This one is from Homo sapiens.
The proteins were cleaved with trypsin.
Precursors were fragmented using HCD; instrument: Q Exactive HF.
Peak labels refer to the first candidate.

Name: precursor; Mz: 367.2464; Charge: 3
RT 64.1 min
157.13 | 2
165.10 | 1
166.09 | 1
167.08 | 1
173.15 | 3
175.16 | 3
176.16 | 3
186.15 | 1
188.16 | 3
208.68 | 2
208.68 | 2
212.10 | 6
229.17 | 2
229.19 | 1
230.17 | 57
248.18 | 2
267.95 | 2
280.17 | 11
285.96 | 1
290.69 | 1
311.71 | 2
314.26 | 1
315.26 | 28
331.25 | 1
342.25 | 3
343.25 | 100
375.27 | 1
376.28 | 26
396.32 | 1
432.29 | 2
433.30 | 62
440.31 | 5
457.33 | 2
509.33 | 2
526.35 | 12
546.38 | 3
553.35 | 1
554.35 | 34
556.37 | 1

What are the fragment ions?
343.25,b1
433.30,y2
230.17,cleaved tag
315.26,a1
376.28,y1
440.31,b2

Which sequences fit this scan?
(+229.16)-IPAVGGK(+229.16) - very likely